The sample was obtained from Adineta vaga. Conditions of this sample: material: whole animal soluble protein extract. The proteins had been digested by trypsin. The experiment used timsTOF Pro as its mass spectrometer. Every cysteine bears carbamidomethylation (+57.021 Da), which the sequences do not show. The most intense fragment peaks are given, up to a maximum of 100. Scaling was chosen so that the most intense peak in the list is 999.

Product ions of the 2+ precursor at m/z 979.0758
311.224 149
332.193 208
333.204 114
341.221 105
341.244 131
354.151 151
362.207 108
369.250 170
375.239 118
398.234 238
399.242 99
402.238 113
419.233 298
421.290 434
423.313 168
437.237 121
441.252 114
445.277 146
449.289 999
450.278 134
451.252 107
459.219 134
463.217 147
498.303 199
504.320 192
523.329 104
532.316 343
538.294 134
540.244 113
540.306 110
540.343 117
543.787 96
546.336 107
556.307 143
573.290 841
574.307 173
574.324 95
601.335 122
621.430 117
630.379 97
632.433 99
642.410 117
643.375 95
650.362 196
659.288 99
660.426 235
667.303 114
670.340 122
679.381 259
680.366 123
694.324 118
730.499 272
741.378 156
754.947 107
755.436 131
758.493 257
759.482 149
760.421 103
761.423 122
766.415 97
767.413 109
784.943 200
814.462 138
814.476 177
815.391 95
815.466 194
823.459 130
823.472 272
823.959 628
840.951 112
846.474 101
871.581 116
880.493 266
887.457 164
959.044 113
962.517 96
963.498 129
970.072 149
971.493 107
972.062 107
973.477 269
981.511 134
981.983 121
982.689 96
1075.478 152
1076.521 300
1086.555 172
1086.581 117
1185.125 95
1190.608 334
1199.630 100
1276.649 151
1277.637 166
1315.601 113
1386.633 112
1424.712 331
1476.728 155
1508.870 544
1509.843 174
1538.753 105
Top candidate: VIVHPLVLLSVVDHFNR
ID confidence: 0.90
Mass error: +3.1 ppm | Share of listed intensity explained: 26% | Cleavages seen: 7 of 16 | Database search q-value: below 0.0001
Annotated peaks: 449.289: b4, 573.290: y4, 1508.870: y13, 421.290: a4, 730.499: a7, 973.477: y8, 758.493: b7, 970.072: precursor-H2O++, 814.462: y14-H2O++, 823.459: y14++, 1086.581: y9, 871.581: b8, 546.336: b5, 754.947: y13++, 1199.630: y10, 543.787: y9++